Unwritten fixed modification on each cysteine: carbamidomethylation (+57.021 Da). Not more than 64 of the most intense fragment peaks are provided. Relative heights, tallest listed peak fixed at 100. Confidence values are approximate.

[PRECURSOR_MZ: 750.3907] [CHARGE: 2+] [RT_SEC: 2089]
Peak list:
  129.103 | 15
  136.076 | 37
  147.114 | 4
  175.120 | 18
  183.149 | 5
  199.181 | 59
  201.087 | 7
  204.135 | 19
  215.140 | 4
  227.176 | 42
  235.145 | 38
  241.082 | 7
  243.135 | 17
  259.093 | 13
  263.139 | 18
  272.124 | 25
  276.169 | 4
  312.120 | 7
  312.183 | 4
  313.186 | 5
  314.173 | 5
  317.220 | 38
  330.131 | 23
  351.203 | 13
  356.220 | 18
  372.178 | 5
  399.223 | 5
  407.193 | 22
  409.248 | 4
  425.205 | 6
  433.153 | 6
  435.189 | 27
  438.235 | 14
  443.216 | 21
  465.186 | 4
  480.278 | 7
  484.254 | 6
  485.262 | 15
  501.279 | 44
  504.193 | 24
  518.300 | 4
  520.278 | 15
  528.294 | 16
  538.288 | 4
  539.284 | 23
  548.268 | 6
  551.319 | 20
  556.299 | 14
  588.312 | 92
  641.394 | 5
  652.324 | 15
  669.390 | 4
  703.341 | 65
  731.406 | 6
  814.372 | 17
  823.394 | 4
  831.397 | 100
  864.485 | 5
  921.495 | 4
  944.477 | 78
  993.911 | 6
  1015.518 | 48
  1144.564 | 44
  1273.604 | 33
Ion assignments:
mz,ion
831.397,y7
588.312,y5
944.477,y8
703.341,y6
199.181,a2
1015.518,y9
501.279,y4
1144.564,y10
227.176,b2
1273.604,y11
330.131,int EEA
407.193,y7-H2O++
443.216,int LEEA
175.120,y1
356.220,b3
243.135,int LE
814.372,y7-NH3
485.262,b4
556.299,b5
259.093,int EE
312.120,int EEA-H2O
241.082,int EE-H2O
201.087,int EA
484.254,y4-NH3
372.178,int LEE
314.173,int EAL
313.186,int ALQ
669.390,b6
538.288,b5-H2O
215.140,int LE-CO
276.169,y2
Peptide: LLEEALQDSPQTR
Conf.: 99%
Precursor error: +2.7 ppm
Matched intensity: 66%
Source protein: DCC-interacting protein 13-beta (APPL2, Q8NEU8)
Organism: Homo sapiens
Residues whose order the peaks leave open: P10-Q11

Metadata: Species: Homo sapiens. Method used for fragmentation: HCD.